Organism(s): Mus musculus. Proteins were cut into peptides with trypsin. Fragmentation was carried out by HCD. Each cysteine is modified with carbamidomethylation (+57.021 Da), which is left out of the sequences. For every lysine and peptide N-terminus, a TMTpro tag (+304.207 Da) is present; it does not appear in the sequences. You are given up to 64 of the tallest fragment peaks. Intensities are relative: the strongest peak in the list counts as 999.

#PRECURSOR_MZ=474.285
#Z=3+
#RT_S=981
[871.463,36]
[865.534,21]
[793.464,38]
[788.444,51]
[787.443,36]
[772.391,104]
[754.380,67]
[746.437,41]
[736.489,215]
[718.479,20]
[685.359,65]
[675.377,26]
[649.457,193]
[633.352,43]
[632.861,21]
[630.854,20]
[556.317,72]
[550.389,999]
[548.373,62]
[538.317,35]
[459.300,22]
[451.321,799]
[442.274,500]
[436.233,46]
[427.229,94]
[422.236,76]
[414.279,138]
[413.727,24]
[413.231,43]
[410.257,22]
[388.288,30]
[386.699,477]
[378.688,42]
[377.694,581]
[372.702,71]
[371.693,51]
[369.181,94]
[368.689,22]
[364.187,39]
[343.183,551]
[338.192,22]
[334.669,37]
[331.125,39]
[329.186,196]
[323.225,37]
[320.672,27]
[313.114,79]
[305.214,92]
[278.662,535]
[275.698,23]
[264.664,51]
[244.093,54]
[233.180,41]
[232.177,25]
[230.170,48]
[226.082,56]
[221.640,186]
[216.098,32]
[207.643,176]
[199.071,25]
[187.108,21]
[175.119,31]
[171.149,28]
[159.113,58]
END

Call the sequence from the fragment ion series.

The precursor at m/z 474.285, charge 3+, has a neutral mass of 1419.833 Da.

y series | from C-terminus | start H2O + H+ (19.018):
y1 451.321: +432.303 = K(+304.21)
y2 550.389: +99.068 = V
y3 649.457: +99.068 = V
y4 736.489: +87.032 = S
y5 865.534: +129.045 = E
The whole peptide (MH+) lies 555.31 above the last y ion, matching possibly H + N, after taking off the terminal +304.21

The b ions, taken from the N-terminus, build up from a proton (1.007):
b1 442.274: +441.267 = H with the terminal +304.21
b2 556.317: +114.043 = N
b3 685.359: +129.042 = E
b4 772.391: +87.032 = S
b5 871.463: +99.072 = V
Last b ion to MH+ minus water: 531.37 = possibly K(+304.21) + V

The matched peptide is HNESVVK, calculated mass 1419.833 Da.

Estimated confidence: almost certain
Fragment matches: internal-SV-CO (159.113), internal-SV (187.108), internal-NE-CO (216.098), b1++ (221.640), internal-NE-H2O (226.082), internal-NE (244.093), y2++ (275.698), b2++ (278.662), whole tag (305.214), internal-NES-H2O (313.114), internal-NES (331.125), b3-NH3++ (334.669), b3++ (343.183), b4-H2O++ (377.694), b4++ (386.699), a1 (414.279), b5-H2O++ (427.229), b5++ (436.233), b1 (442.274), y1 (451.321), y2 (550.389), b2 (556.317), y3 (649.457), b3 (685.359), y4-H2O (718.479), y4 (736.489), b4-H2O (754.380), b4 (772.391), y5 (865.534), b5 (871.463)